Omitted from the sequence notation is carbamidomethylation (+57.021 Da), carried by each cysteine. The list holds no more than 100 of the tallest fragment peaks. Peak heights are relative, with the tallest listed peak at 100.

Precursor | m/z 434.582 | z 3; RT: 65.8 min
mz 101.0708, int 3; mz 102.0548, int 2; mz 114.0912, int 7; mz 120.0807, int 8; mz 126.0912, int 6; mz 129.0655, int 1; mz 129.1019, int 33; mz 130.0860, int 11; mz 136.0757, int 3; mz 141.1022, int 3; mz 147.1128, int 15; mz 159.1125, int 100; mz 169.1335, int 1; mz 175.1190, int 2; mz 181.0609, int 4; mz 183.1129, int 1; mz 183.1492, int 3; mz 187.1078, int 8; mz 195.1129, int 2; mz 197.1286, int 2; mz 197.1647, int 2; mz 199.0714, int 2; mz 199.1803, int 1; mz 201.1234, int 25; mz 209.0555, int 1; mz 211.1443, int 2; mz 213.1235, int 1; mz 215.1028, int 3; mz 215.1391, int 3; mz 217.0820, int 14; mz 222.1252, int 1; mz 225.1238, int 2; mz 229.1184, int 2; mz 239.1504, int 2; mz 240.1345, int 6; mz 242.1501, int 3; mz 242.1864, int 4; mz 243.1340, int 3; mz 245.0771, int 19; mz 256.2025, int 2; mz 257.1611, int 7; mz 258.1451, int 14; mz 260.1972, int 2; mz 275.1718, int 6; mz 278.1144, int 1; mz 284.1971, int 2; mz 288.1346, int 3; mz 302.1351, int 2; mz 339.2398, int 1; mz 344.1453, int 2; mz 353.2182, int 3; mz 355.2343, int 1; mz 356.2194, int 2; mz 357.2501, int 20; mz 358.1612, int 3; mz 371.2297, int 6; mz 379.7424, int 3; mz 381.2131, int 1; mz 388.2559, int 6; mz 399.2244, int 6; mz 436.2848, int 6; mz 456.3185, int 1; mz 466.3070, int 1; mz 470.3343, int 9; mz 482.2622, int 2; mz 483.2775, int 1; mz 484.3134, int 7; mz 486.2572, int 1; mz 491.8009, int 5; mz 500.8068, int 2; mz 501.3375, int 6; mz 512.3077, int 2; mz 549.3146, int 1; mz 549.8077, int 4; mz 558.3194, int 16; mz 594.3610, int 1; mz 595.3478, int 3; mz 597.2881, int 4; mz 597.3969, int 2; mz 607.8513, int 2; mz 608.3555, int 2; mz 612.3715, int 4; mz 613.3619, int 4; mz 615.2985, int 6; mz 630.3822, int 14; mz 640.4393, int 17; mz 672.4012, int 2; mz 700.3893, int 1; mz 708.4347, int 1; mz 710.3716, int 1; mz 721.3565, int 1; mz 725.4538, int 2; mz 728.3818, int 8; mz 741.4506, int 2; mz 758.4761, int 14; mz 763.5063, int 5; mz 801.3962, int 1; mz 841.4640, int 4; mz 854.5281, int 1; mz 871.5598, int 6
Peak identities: a2+ 159.1125; y1-H2O+ 129.1019; int. DE 245.0771; y9++ 558.3194; y1+ 147.1128; int. DE-CO 217.0820; y5+ 630.3822; y2-NH3+ 258.1451; y6+ 758.4761; y1-NH3+ 130.0860; b2+ 187.1078; y2-H2O+ 257.1611; y4-NH3+ 484.3134; y3+ 388.2559; y7++ 436.2848; y4+ 501.3375; y2+ 275.1718; y7+ 871.5598; y3-NH3+ 371.2297; y8-H2O++ 491.8009; int. LK 242.1864; y5-H2O+ 612.3715; y5-NH3+ 613.3619; y9-NH3++ 549.8077; int. DEL 358.1612; int. EL-CO 215.1391; int. LQ 242.1501; imm Q 101.0708; y6++ 379.7424; int. VD 215.1028; int. EL 243.1340; y6-NH3+ 741.4506; int. VDE 344.1453; y10++ 13C 608.3555; y8++ 500.8068; y10++ 607.8513; int. EL-H2O 225.1238; int. ELL 356.2194; b3+ 302.1351; imm E 102.0548; int. DELK 486.2572; y9-H2O++ 549.3146; y7-NH3+ 854.5281; b7+ 801.3962; int. LLQ 355.2343
Ranking:
#1 SVDELKELLQK (confident)
PTMs: none
Molecular formula: C57H100N14O20
Backbone bonds with an ion: 10 of 10
Protein match: K(+) efflux antiporter 2 (KIW84_045189, A0A9D4XHX9)
Observed mass: 1300.724 Da

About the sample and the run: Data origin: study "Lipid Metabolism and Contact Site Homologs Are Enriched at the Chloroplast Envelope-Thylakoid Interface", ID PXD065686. Source organism: Lathyrus oleraceus. Recorded for this sample: material: chloroplast membrane fraction; extract: sucrose gradient membrane fraction, in-gel tryptic digest. The protease used was trypsin. The instrument in this experiment was Orbitrap Eclipse.